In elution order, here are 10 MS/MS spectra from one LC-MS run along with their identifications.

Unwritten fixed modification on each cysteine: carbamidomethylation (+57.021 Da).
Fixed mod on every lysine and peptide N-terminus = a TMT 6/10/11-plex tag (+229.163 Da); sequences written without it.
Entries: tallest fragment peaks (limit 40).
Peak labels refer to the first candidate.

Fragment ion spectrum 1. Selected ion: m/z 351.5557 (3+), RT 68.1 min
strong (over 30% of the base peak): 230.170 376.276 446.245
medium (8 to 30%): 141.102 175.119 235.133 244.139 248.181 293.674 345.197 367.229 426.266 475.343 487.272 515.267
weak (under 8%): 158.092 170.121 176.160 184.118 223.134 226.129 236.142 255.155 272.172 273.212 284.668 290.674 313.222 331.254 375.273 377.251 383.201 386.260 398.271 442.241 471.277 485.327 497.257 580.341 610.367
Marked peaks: 158.092 [y1-17] | 175.119 [y1] | 230.170 [cleaved tag] | 272.172 [y2] | 383.201 [y3-17] | 426.266 [b2-17] | 610.367 [y5]
Possible peptides:
* GRPLQPR | 90%

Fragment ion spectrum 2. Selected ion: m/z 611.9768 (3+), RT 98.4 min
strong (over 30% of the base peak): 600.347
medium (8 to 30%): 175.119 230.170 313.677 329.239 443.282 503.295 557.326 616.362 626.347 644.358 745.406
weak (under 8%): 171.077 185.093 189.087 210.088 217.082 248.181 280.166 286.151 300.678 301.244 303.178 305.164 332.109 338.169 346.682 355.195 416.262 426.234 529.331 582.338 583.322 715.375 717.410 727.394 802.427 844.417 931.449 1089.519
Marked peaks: 171.077 [ST-18 internal] | 175.119 [y1] | 185.093 [PS internal] | 189.087 [ST internal] | 217.082 [SE internal] | 230.170 [cleaved tag] | 286.151 [y2-17] | 300.678 [y5(2+)] | 301.244 [a1] | 303.178 [y2] | 329.239 [b1] | 332.109 [SED internal] | 416.262 [y3] | 426.234 [PSLQ internal] | 443.282 [b2] | 503.295 [y4] | 529.331 [a3] | 557.326 [b3] | 582.338 [y5-18] | 583.322 [y5-17] | 600.347 [y5] | 616.362 [a4] | 626.347 [b4-18] | 644.358 [b4] | 715.375 [y6] | 717.410 [a5] | 727.394 [b5-18] | 745.406 [b5] | 802.427 [b6] | 844.417 [y7] | 931.449 [y8] | 1089.519 [y10]
Possible peptides:
* VNNSTGTSEDPSLQR | 99%

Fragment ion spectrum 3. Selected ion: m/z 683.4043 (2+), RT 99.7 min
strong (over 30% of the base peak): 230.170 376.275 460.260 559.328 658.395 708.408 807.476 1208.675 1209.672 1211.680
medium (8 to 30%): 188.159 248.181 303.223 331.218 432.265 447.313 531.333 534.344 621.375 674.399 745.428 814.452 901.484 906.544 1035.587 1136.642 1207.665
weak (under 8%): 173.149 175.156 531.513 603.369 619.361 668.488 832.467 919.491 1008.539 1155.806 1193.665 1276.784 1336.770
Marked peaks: 230.170 [cleaved tag] | 303.223 [a1] | 331.218 [b1] | 376.275 [y1] | 432.265 [a2] | 447.313 [y2] | 460.260 [b2] | 531.333 [a3] | 534.344 [y3] | 559.328 [b3] | 603.369 [y4-18] | 621.375 [y4] | 658.395 [b4] | 674.399 [precursor-18(2+)] | 708.408 [y5] | 745.428 [b5] | 807.476 [y6] | 814.452 [b6-18] | 832.467 [b6] | 901.484 [b7-18] | 906.544 [y7] | 919.491 [b7] | 1035.587 [y8]
Possible peptides:
* TEVVSSSAK | 99%

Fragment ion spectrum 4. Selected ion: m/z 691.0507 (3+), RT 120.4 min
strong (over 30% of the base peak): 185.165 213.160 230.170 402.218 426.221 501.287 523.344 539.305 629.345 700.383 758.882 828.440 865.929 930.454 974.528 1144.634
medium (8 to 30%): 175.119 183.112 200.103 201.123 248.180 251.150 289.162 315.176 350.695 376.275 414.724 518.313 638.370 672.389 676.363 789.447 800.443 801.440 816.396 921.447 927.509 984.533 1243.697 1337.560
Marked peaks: 175.119 [y1] | 200.103 [QA internal] | 230.170 [cleaved tag] | 251.150 [LH internal] | 289.162 [y3] | 402.218 [b2] | 426.221 [y4] | 501.287 [b3] | 539.305 [y5] | 629.345 [b4] | 672.389 [a5] | 676.363 [y6] | 700.383 [b5] | 789.447 [y7] | 800.443 [a6] | 828.440 [b6] | 927.509 [b7] | 974.528 [y9] | 984.533 [b8] | 1144.634 [y11] | 1243.697 [y12]
Possible peptides:
* GDVQAQVGLGQLHLHGGR | 99%

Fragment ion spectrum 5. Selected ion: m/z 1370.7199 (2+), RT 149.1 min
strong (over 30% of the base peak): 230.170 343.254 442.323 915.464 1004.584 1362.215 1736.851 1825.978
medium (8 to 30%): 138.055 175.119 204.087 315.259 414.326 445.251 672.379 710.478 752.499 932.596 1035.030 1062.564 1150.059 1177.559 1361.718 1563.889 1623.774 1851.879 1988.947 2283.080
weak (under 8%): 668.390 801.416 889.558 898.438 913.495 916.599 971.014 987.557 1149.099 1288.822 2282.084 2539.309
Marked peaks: 175.119 [y1] | 230.170 [cleaved tag] | 315.259 [a1] | 343.254 [b1] | 414.326 [a2] | 442.323 [b2] | 445.251 [y5] | 672.379 [y7] | 752.499 [b5] | 801.416 [y8] | 889.558 [b6] | 898.438 [y9-17] | 913.495 [b14(2+)] | 915.464 [y9] | 987.557 [b7-17] | 1004.584 [b7] | 1035.030 [b16(2+)] | 1150.059 [y21(2+)] | 1177.559 [y11] | 1361.718 [precursor-18(2+)] | 1362.215 [precursor-17(2+)] | 1563.889 [b12] | 1623.774 [y15] | 1736.851 [y16] | 1825.978 [b14] | 1851.879 [y17] | 1988.947 [y18] | 2282.084 [y21-17] | 2283.080 [y21-17 isotope]
Possible peptides:
* LVPGRHDIAFVEFDNEVQAGAAR | 99%

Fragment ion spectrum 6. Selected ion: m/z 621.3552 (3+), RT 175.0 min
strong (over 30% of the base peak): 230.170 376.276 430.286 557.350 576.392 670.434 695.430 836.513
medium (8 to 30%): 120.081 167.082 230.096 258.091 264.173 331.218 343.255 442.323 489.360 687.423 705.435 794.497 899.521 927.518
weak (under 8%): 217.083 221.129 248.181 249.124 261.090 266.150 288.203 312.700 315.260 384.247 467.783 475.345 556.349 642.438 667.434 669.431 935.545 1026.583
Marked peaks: 217.083 [ES internal] | 230.096 [PC-28 internal] | 230.170 [cleaved tag] | 258.091 [PC internal] | 261.090 [ME internal] | 315.260 [a1] | 343.255 [b1] | 376.276 [y1] | 442.323 [b2] | 489.360 [y2] | 557.350 [b3] | 576.392 [y3] | 642.438 [a4] | 670.434 [b4] | 687.423 [y4-18] | 705.435 [y4] | 899.521 [a6] | 927.518 [b6] | 935.545 [y6] | 1026.583 [b7]
Possible peptides:
* LVDLPCVMESLK | 99%

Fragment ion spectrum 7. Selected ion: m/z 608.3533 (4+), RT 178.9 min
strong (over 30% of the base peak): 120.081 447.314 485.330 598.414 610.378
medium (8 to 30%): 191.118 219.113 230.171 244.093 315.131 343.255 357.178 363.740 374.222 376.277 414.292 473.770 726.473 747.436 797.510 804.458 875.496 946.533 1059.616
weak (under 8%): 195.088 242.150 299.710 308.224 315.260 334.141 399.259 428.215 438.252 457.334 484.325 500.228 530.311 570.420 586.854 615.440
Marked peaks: 120.081 [imm. F] | 191.118 [AF-28 internal] | 195.088 [GH internal] | 219.113 [AF internal] | 230.171 [cleaved tag] | 242.150 [LQ internal] | 244.093 [DQ internal] | 315.131 [ADQ internal] | 315.260 [a1] | 334.141 [FAD internal] | 343.255 [b1] | 357.178 [DQL internal] | 374.222 [y4(2+)] | 376.277 [y1] | 414.292 [b2] | 428.215 [ADQL internal] | 438.252 [y6(2+)] | 447.314 [y2] | 457.334 [a3] | 473.770 [y7(2+)] | 485.330 [b3] | 530.311 [y8(2+)] | 570.420 [a4] | 586.854 [y9(2+)] | 598.414 [b4] | 610.378 [y3] | 726.473 [b5] | 747.436 [y4] | 797.510 [b6] | 804.458 [y5] | 875.496 [y6] | 946.533 [y7] | 1059.616 [y8]
Possible peptides:
* IAALQAFADQLIAAGHYAK | 99%

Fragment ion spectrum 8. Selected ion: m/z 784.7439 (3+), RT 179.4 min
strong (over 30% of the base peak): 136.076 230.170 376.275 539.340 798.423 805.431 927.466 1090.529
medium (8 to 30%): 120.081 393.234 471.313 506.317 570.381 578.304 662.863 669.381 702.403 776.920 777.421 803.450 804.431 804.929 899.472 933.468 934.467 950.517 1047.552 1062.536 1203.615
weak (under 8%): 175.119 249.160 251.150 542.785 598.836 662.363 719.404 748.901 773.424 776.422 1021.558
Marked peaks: 120.081 [imm. F] | 136.076 [imm. Y] | 230.170 [cleaved tag] | 376.275 [y1] | 393.234 [b1] | 506.317 [b2] | 539.340 [y2] | 669.381 [b3] | 702.403 [y3] | 798.423 [b4] | 803.450 [y4] | 899.472 [a5] | 927.466 [b5] | 950.517 [y5] | 1021.558 [y6] | 1062.536 [a6] | 1090.529 [b6] | 1203.615 [b7]
Possible peptides:
* YLYEEYLQAFTYYK | 99%

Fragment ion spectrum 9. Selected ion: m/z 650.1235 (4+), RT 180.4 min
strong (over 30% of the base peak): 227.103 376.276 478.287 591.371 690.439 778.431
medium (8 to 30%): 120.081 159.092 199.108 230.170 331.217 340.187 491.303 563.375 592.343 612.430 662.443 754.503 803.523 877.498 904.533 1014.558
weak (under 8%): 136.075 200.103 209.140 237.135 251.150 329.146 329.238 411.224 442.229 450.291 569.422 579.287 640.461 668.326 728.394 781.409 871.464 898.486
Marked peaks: 120.081 [imm. F] | 159.092 [imm. W] | 199.108 [PE-28 internal] | 200.103 [AQ internal] | 209.140 [HV-28 internal] | 227.103 [PE internal] | 230.170 [cleaved tag] | 237.135 [HV internal] | 251.150 [LH internal] | 329.146 [AQE internal] | 331.217 [b1] | 340.187 [IPE internal] | 376.276 [y1] | 411.224 [PELA internal] | 442.229 [ELAQ internal] | 450.291 [a2] | 478.287 [b2] | 491.303 [y2] | 563.375 [a3] | 591.371 [b3] | 662.443 [a4] | 668.326 [PELAQE internal] | 690.439 [b4] | 728.394 [y10(2+)] | 778.431 [y4] | 803.523 [b5] | 877.498 [y5] | 1014.558 [y6]
Possible peptides:
* TFLVIPELAQELHVWTDK | 99%

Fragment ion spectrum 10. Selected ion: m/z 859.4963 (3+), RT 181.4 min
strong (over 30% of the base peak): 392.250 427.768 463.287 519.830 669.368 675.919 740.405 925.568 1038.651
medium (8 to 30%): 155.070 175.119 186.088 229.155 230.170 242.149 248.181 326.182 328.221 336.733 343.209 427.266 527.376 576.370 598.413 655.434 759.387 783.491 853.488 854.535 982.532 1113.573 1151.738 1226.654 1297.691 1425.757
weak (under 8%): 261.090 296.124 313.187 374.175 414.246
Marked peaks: 175.119 [y1] | 186.088 [GQ internal] | 230.170 [cleaved tag] | 242.149 [LQ internal] | 261.090 [ME internal] | 313.187 [LQA internal] | 326.182 [y3-17] | 343.209 [y3] | 374.175 [LME internal] | 414.246 [y4] | 527.376 [b3] | 598.413 [b4] | 655.434 [b5] | 669.368 [y7] | 740.405 [y8] | 783.491 [b6] | 853.488 [y9] | 854.535 [b7] | 925.568 [b8] | 982.532 [y10] | 1038.651 [b9] | 1113.573 [y11] | 1151.738 [b10] | 1226.654 [y12] | 1297.691 [y13] | 1425.757 [y14]
Possible peptides:
* ALLAGQAALLQALMELAPASAPAR | 99%

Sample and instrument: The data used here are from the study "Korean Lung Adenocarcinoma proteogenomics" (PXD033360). The sample is from Homo sapiens. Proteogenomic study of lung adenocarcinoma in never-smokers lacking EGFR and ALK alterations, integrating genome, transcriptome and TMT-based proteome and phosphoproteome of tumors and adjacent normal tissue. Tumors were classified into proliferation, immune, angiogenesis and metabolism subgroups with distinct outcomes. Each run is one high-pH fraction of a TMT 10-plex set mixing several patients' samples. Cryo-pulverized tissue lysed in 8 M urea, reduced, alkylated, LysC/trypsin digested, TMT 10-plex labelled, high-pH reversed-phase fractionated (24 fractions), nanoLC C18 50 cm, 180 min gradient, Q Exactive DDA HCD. The sample: material: lung tissue; clinical group: never-smoker lung adenocarcinoma without EGFR or ALK alteration; extract: tryptic peptides, high-pH reversed-phase fraction, global proteome; fraction: 17. The digest was prepared with trypsin. Instrument: Q Exactive (fragmentation by HCD).